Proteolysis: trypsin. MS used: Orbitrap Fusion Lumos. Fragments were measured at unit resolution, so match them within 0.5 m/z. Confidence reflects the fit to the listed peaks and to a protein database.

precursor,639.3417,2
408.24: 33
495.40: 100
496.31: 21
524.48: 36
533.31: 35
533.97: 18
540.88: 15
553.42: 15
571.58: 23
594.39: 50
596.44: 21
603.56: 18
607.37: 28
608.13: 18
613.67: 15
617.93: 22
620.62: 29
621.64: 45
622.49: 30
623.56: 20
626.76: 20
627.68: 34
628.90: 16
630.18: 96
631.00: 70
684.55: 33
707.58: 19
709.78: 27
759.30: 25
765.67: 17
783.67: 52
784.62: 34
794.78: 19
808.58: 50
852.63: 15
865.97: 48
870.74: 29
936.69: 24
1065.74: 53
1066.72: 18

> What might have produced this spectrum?
* LVEQTLVSNM[+15.9949]K: almost certain, 99%

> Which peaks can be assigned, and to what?
408.24 = y3, 495.40 = y4, 496.31 = y4 M+1, 533.31 = y9^2, 553.42 = b5-H2O, 571.58 = b5, 594.39 = y5, 630.18 = parent-H2O^2, 684.55 = b6, 707.58 = y6, 765.67 = b7-H2O, 783.67 = b7, 784.62 = b7 M+1, 808.58 = y7, 852.63 = b8-H2O, 870.74 = b8, 936.69 = y8, 1065.74 = y9, 1066.72 = y9 M+1

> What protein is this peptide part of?
FAD-binding PCMH-type domain-containing protein (SELMODRAFT_105274, D8S058), residues 335 to 345 (not unique: other genes encoding it, 1).